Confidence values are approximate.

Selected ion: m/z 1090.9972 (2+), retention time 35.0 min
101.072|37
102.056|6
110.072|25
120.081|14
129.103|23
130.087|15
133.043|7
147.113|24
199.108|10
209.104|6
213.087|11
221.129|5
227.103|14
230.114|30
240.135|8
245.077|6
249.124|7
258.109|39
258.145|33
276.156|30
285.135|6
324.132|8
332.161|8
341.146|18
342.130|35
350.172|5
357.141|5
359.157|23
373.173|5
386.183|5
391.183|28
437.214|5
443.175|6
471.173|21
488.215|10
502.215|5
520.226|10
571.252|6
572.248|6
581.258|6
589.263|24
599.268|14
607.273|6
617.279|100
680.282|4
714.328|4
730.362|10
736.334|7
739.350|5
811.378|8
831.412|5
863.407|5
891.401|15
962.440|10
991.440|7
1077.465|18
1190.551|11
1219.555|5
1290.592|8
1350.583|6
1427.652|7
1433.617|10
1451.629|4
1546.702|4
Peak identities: y1 +K (147.11), y2 +E (276.16), y3 +D (391.18), y4 +E (520.23), y5 +P (617.28), y6 +L (730.36), y7 +T (831.41), y8 +C[Carbamidomethyl] (991.44), y10 +DI (1219.56), y11 +A (1290.59), y12 +H (1427.65), y12^2+ (714.33), b2 +[Carbamidomethyl]-AE (258.11), b3 +T (359.16), b5 +FT (607.27), b7 +FH (891.40), b8 +A (962.44), b9 +D (1077.47), b10 +I (1190.55), b11 +C[Carbamidomethyl] (1350.58), b12 +T (1451.63), y1-H2O (129.10), y1-NH3 (130.09), y2-H2O (258.15), y3-H2O (373.17), y4-H2O (502.22), y5-H2O (599.27), b3-H2O (341.15), b4-H2O (488.22), b5-H2O (589.26), b6-H2O (736.33), b12-H2O (1433.62), b13-H2O (1546.70), a1 (101.07), a2 (230.11), a7 (863.41), int(PE-CO) (199.11), int(HA) (209.10), int(TF-CO) (221.13), int(PE) (227.10), int(ED) (245.08), int(TF) (249.12), int(FH) (285.14), int(HAD) (324.13), int(TFT-H2O) (332.16), int(PED) (342.13), int(TFT) (350.17), int(TFH) (386.18), int(HADI) (437.21), int(PEDE) (471.17), immonium E (102.06), immonium H (110.07), immonium F (120.08), immonium C(cam) (133.04)
Proposed sequence: [Carbamidomethyl]-AETFTFHADIC[Carbamidomethyl]TLPEDEK
How sure: tentative
Also possible: AE[Carbamidomethyl]TFTFHADIC[Carbamidomethyl]TLPEDEK - doubtful
Too few site-determining ions to place the modification firmly.

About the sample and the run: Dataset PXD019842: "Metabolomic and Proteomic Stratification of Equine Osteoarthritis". Biological source: Equus caballus. Conditions of this sample: material: synovial fluid; extract: native (no depletion). Proteins were digested with trypsin. The peptides were measured on Q Exactive.